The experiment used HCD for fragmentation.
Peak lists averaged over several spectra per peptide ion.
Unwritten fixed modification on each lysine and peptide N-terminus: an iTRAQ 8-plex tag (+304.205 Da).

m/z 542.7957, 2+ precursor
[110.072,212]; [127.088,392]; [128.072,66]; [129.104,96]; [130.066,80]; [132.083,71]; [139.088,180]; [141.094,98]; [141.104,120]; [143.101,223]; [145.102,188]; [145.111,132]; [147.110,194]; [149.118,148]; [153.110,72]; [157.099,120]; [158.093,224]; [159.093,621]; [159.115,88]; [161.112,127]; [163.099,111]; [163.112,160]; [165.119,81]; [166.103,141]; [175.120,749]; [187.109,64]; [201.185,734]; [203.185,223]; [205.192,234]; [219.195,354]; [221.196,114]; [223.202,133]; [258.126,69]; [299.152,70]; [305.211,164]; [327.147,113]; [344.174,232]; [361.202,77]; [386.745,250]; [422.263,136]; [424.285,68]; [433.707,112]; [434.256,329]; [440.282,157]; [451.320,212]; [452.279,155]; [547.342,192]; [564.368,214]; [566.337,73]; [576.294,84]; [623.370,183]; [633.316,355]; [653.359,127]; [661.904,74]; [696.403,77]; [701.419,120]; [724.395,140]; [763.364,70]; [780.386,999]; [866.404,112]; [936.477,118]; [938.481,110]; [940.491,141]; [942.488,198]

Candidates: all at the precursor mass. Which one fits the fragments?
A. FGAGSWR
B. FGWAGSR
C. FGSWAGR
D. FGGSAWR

(D)
The b and y ion matches total 6 for A, 4 for B, 4 for C and 8 for D.

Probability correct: 99%
Annotation: 175.120 is y1 +R | 361.202 is y2 +W | 576.294 is y5 +GSA | 633.316 is y6 +G | 452.279 is b1 +F | 566.337 is b3 +GG | 653.359 is b4 +S | 724.395 is b5 +A | 158.093 is y1-NH3 | 344.174 is y2-NH3 | 424.285 is a1 | 696.403 is a5 | 159.093 is immonium W | 305.211 is cleaved tag